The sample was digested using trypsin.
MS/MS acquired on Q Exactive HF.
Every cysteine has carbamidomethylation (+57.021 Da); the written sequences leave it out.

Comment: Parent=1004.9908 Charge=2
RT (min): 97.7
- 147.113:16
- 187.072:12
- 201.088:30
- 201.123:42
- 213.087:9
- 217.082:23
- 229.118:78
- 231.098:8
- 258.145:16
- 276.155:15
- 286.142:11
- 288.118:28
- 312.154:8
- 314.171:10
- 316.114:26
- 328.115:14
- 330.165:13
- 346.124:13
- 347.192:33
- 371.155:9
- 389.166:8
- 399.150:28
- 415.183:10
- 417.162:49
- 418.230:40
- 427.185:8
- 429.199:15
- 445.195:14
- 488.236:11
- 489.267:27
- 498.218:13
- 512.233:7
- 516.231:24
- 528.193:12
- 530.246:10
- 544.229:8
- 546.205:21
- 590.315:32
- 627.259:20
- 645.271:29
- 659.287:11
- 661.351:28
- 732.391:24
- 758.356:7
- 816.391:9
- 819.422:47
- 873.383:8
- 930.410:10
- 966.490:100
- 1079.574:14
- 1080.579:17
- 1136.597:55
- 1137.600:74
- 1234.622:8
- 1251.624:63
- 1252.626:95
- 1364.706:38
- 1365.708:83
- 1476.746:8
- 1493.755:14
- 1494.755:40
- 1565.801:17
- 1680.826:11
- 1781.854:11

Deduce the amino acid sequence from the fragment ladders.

The precursor's neutral mass is 2007.967 Da, given m/z 1004.9908 and charge 2+.

Start at 19.018 (water plus a proton) and follow the y series from the C-terminus:
y1 147.113: +128.095 = K
y2 276.155: +129.042 = E
y3 347.192: +71.037 = A
y4 418.230: +71.038 = A
y5 489.267: +71.037 = A
y6 590.315: +101.048 = T
y7 661.351: +71.036 = A
y8 732.391: +71.040 = A
y9 819.422: +87.031 = S
y10 966.490: +147.068 = F
y11 1079.574: +113.084 = L/I
y12 1136.597: +57.023 = G
y13 1251.624: +115.027 = D
y14 1364.706: +113.082 = L/I
y15 1493.755: +129.049 = E
Gap between the last y ion and the whole peptide (MH+): 515.22 = an open gap

b ladder (N-terminus first), start = proton (1.007):
b2 229.118: +228.111 = tentatively D + L/I, or E + V, or M + P, order unknown
b3 330.165: +101.047 = T
b4 445.195: +115.030 = D
b5 516.231: +71.036 = A
b6 645.271: +129.040 = E
b7 758.356: +113.085 = L/I
b8 873.383: +115.027 = D
b9 930.410: +57.027 = G

Result: <228.111>TDAELDGLFSAATAAAEK, incomplete where a mass is shown. Mass does not tell L from I, so L stands for either.

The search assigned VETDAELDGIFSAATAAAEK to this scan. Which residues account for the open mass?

VE weighs 228.111, for the gap of 228.111.
The whole peptide comes to 2007.964 Da, against 2007.967 measured.

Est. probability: 0.99
Fragment matches:
147.113: y1
187.072: internal DA
201.088: internal AE
201.123: a2
213.087: internal ET-H2O
217.082: internal TD
229.118: b2
231.098: internal ET
258.145: y2-H2O
276.155: y2
286.142: internal LDG
288.118: internal TDA
312.154: b3-H2O
314.171: internal AEL
316.114: internal DAE
328.115: internal ETD-H2O
330.165: b3
346.124: internal ETD
347.192: y3
415.183: internal ELDG
417.162: internal ETDA
418.230: y4
427.185: b4-H2O
429.199: internal DAEL
445.195: b4
488.236: a5
489.267: y5
498.218: b5-H2O
516.231: b5
590.315: y6
627.259: b6-H2O
645.271: b6
661.351: y7
732.391: y8
758.356: b7
819.422: y9
873.383: b8
930.410: b9
966.490: y10
1079.574: y11
1080.579: y11 isotope
1136.597: y12
1137.600: y12 isotope
1251.624: y13
1252.626: y13 isotope
1364.706: y14
1493.755: y15